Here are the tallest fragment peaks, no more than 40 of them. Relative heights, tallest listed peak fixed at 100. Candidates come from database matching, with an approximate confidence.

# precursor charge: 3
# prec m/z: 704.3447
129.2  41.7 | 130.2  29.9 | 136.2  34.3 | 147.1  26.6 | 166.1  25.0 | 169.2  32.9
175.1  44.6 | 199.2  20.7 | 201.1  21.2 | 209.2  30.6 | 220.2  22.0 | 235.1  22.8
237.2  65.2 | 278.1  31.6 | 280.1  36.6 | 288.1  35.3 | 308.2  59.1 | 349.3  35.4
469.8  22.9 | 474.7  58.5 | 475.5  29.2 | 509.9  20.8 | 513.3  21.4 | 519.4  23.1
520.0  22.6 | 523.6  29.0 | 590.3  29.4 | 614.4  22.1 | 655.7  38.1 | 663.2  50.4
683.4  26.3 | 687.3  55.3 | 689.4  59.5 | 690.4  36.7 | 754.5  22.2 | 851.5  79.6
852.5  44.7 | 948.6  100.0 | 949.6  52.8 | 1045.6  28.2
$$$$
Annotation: y(1) = 175.1; y(5) = 513.3; y(7) = 683.4; y(8) = 754.5; y(9) = 851.5; y(10) = 948.6; y(10)++ = 474.7; y(11) = 1045.6; y(11)++ = 523.6; y(11)+++ = 349.3; b(2) = 237.2; b(3) = 308.2; b(6) = 689.4; a(2) = 209.2; a(3) = 280.1; a(5) = 590.3; y(13)++ or y(14)-H3PO4++ = 663.2; Y immonium = 136.2; y(9) isotope = 852.5; y(10) isotope = 949.6
Possible peptides:
1. VHAYFAPVT(+79.97)PPPAVAGSGHR	0.99
Mods: phosphorylation on T9; Monoisotopic mass: 2110.0150 Da; Precursor error: -1.3 ppm; Backbone bonds with an ion: 10 of 19; Precursor neutral mass: 2110.012 Da

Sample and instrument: The sample material stems from Mus musculus. Instrument | Orbitrap Fusion Lumos. Expect fragment mass errors of up to 0.5 m/z.